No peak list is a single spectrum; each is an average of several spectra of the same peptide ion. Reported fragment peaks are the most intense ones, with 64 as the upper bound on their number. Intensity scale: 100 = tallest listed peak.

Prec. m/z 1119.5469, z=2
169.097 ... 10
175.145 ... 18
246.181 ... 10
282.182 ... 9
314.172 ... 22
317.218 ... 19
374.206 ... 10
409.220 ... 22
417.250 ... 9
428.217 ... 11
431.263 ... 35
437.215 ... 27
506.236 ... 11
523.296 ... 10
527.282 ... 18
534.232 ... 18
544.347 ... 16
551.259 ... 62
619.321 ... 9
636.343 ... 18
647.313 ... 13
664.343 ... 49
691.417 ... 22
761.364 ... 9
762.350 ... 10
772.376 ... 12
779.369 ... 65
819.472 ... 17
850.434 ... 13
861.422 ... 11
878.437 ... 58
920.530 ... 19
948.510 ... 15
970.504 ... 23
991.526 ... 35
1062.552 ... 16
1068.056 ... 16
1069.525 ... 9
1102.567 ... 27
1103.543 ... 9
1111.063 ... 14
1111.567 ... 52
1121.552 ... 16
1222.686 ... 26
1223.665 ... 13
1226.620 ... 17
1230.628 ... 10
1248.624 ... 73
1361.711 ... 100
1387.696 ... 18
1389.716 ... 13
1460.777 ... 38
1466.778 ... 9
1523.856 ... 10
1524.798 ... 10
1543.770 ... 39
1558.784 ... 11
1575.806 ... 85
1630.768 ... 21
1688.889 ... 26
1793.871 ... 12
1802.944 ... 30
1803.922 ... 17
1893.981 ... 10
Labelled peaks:
169.097  b2
282.182  b3
523.296  y4
772.376  y14(2+)
1069.525  b10
1111.063  precursor-17(2+)
1226.620  y11
1389.716  y12
1543.770  y14
1630.768  y15
1793.871  y16
Peptide call: APLYYSPGYGPASLYDYKGR
Assignment confidence: fairly confident, 90%
Alternatives: nothing close
Chemical formula: C106H148N24O30 | Calculated mass: 2237.0793 Da | Explained intensity: 11% | Residues the ladder does not order: A1-P2, P7-G8, P11-D16, Y17-R20

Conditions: The sample was obtained from Escherichia coli. Fragmentation was carried out by HCD.